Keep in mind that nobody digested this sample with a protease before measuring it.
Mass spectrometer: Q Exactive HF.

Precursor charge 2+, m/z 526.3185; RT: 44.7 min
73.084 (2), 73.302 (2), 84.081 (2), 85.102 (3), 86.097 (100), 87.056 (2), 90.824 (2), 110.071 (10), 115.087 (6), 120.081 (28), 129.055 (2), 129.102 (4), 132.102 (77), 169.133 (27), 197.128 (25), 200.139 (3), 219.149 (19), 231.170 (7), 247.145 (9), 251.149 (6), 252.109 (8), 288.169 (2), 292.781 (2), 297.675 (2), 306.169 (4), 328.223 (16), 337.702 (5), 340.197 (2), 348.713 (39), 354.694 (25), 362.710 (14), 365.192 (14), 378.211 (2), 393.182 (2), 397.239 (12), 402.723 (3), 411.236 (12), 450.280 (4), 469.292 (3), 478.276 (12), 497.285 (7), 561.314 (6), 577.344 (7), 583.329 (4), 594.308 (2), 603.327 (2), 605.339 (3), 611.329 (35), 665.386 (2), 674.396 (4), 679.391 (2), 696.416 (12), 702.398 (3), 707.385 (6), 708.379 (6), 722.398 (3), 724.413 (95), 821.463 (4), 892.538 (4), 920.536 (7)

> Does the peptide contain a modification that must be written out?
No.

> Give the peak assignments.
- 132.102: y1
- 231.170: y2
- 328.223: y3
- 247.145: b2
- 497.285: b4
- 611.329: b5
- 306.169: b5 2+
- 724.413: b6
- 362.710: b6 2+
- 821.463: b7
- 411.236: b7 2+
- 920.536: b8
- 594.308: b5-NH3
- 707.385: b6-NH3
- 402.723: b7-NH3 2+
- 219.149: a2
- 469.292: a4
- 696.416: a6
- 892.538: a8
- 169.133: int(PV-CO)
- 197.128: int(PV)
- 251.149: int(IH)
- 252.109: int(HN)
- 365.192: int(IHN)
- 478.276: int(IHNL)
- 86.097: imm L/I
- 87.056: imm N
- 110.071: imm H
- 120.081: imm F

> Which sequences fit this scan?
- FVIHNLPVL - 0.99

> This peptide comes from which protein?
Selenide, water dikinase 1 (SEPHS1, P49903), residues 288 to 296.